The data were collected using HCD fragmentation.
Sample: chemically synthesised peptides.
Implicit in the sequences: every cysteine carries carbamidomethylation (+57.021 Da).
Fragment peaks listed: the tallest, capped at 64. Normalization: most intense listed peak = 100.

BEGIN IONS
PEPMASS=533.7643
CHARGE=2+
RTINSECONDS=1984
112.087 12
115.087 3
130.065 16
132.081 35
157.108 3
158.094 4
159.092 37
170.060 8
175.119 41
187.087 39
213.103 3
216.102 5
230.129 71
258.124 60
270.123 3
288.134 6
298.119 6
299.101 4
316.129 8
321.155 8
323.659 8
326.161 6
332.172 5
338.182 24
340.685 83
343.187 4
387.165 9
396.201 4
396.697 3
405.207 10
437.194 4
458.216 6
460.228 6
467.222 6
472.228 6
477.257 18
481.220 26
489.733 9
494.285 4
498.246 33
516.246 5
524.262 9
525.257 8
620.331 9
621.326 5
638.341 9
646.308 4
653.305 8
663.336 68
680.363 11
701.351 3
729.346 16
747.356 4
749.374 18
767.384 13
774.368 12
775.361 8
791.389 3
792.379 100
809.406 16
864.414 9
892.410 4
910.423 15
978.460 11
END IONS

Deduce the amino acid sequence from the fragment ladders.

The 2+ precursor at m/z 533.7643 corresponds to a neutral mass of 1065.514 Da.

y ions, from the C-terminus, starting at water plus a proton (19.018):
y1 175.119: +156.101 = R
y2 338.182: +163.063 = Y
y3 494.285: +156.103 = R
y4 680.363: +186.078 = W
y5 809.406: +129.043 = E
Mass difference, last y ion to MH+: 257.12 = a gap (could be A + W, or E + Q, in either order)

The b series goes from the N-terminus, and its starting value is a proton (1.007):
b2 258.124: +257.117 = a gap (could be A + W, or E + Q, in either order)
b3 387.165: +129.041 = E
b5 729.346: +342.181 = a gap (could be R + W, in either order)
b6 892.410: +163.064 = Y
From the final b ion to the whole peptide (MH+ minus water): 156.10 = R

Result: (257.117 Da)EWRYR, incomplete where a mass is shown.

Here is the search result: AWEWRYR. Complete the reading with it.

257.117 = AW (calculated 257.116)
Peptide mass: 1065.514 Da (calculated).

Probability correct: 0.99
Identified fragments: Imm-R-NH3 112.09 | y1-H2O 157.11 | y1-NH3 158.09 | Imm-W 159.09 | y1 175.12 | a2 230.13 | b2 258.12 | int(WE-CO) 288.13 | int(WE-H2O) 298.12 | int(WE) 316.13 | y2-NH3 321.16 | y4-NH3++ 332.17 | y2 338.18 | y4++ 340.69 | int(WR) 343.19 | b3 387.17 | y5-H2O++ 396.20 | y5-NH3++ 396.70 | y5++ 405.21 | int(EWR) 472.23 | y3-NH3 477.26 | y6-NH3++ 489.73 | y3 494.29 | y6++ 498.25 | p-NH3++ 525.26 | y4-NH3 663.34 | y4 680.36 | a5 701.35 | b5 729.35 | y5-H2O 791.39 | y5-NH3 792.38 | y5 809.41 | a6 864.41 | b6 892.41 | y6-NH3 978.46